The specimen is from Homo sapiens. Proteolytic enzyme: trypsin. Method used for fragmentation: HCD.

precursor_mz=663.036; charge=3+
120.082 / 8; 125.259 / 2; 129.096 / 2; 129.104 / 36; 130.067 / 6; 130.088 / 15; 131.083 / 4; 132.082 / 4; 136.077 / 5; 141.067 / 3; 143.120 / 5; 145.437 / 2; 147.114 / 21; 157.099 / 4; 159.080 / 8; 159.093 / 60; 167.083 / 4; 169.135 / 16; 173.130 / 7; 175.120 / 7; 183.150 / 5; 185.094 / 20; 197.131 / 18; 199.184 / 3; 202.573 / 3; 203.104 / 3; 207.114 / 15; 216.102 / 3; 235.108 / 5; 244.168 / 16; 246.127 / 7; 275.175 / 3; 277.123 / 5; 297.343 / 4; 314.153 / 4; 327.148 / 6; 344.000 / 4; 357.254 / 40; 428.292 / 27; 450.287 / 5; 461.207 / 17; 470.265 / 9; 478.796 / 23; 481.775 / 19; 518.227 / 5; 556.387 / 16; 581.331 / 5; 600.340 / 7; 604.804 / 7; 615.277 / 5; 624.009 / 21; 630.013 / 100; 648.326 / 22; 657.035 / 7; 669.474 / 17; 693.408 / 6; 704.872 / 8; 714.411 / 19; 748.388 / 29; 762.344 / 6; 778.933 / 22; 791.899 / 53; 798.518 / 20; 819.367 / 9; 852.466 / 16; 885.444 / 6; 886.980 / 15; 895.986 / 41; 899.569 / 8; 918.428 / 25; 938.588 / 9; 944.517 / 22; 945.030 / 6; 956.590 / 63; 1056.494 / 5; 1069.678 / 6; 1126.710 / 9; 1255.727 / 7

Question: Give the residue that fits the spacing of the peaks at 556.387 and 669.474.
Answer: The residue mass of leucine or isoleucine (L/I) is 113.084, which matches the gap of 113.087.

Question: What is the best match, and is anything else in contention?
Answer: VPSFETAEGIGTELKAPLK
P(correct): 99%

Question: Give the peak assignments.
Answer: [(120.08, "imm(F)"), (129.10, "y1-H2O"), (130.09, "y1-NH3"), (131.08, "int GT-CO"), (141.07, "int GT-H2O"), (147.11, "y1"), (157.10, "int PS-CO"), (159.08, "int GT"), (167.08, "int PS-H2O"), (169.14, "a2"), (185.09, "int PS"), (197.13, "b2"), (277.12, "int FE"), (357.25, "y3"), (428.29, "y4"), (450.29, "y8++"), (461.21, "int PSFE"), (478.80, "y9++"), (556.39, "y5"), (630.01, "y18+++"), (657.04, "p-H2O+++"), (669.47, "y6"), (714.41, "y14++"), (778.93, "y15++"), (798.52, "y7"), (852.47, "y16++"), (886.98, "y17-H2O++"), (895.99, "y17++"), (899.57, "y8"), (918.43, "b9"), (938.59, "y9-H2O"), (944.52, "y18++"), (956.59, "y9"), (1069.68, "y10"), (1126.71, "y11"), (1255.73, "y12")]